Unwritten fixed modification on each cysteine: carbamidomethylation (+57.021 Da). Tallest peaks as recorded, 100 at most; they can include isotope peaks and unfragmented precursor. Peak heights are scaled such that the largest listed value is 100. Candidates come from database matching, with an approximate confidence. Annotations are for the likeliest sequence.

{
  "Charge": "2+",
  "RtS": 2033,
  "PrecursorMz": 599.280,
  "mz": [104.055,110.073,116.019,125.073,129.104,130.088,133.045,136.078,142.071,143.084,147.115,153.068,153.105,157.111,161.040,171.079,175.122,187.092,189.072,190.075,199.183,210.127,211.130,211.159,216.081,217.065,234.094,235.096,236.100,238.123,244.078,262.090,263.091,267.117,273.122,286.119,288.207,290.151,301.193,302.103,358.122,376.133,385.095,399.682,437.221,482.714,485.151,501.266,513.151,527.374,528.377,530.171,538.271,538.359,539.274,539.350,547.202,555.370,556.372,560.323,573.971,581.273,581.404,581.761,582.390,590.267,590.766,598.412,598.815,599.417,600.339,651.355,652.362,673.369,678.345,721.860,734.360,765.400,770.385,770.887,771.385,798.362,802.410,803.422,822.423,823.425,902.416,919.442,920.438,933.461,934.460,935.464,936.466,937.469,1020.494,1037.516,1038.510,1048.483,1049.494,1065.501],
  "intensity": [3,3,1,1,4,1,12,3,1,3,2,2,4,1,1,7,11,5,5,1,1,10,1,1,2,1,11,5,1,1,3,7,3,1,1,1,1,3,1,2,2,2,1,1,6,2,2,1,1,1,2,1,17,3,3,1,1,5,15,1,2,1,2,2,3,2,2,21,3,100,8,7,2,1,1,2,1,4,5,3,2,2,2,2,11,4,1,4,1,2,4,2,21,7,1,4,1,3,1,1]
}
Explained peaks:
y1 +R 175.122
y2 +D 290.151
y3 +F 437.221
y4 +T 538.271
y5 +I 651.355
y6 +N 765.400
y7 +G 822.423
y8 +N 936.466
y9 +T 1037.516
b2 +CT 262.090
b3 +N 376.133
b5 +GN 547.202
y1-H2O 157.111
y2-NH3 273.122
y8-NH3 919.442
y9-NH3 1020.494
b2-H2O 244.078
b3-H2O 358.122
b5-NH3 530.171
a1 133.045
a2 234.094
internal-NGN 286.119
b2 M+1 263.091
y4 M+1 539.274
y5 M+1 652.362
y7 M+1 823.425
y8-NH3 M+1 920.438
y8 M+1 937.469
Possible sequences:
#1 CTNGNITFDR: almost certain
Modifications: only the fixed ones
Calculated mass: 1196.5244 Da
Observed mass: 1196.545 Da

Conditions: Sample details: material: bacterial cells; medium: meat simulation medium; time: exponential growth phase. Proteolytic enzyme: trypsin. Data were collected with HCD fragmentation on Q Exactive HF-X.